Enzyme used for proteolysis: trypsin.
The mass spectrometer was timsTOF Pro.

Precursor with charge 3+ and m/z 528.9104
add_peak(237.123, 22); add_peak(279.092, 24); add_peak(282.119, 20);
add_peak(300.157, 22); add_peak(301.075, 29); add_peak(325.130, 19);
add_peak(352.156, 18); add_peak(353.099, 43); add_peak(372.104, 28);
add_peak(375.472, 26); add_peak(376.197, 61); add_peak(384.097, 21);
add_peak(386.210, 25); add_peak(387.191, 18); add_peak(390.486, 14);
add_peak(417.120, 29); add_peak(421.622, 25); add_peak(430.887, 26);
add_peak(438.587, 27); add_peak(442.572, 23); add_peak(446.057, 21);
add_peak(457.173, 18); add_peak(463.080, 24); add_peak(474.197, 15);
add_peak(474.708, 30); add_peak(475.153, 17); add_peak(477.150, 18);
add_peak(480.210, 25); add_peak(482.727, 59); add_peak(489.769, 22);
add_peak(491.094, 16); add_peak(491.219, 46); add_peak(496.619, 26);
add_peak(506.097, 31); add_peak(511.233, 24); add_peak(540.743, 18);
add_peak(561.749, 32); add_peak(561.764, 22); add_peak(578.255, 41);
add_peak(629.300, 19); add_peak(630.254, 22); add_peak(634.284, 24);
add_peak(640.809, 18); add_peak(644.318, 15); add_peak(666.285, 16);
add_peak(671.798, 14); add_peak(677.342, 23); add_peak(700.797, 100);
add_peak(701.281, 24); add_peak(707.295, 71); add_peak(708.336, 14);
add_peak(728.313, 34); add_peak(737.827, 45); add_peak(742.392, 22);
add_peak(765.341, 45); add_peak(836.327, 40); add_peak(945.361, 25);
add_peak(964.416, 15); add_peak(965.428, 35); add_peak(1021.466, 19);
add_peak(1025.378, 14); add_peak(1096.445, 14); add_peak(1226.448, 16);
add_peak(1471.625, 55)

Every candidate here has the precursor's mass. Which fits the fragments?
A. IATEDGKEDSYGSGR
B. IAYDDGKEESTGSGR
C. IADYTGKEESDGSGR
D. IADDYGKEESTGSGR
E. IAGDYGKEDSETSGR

Pick C, IADYTGKEESDGSGR.

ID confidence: almost certain, 99%
Peak annotations: y13^2 700.797, y7 707.295, y4 376.197, y9^2 482.727, y14 1471.625, y5 491.219, y6 578.255, y8 836.327, y11^2 561.749, y10^2 511.233, y12-18^2 634.284, b3 300.157, y10 1021.466, y9 964.416, y5-17 474.197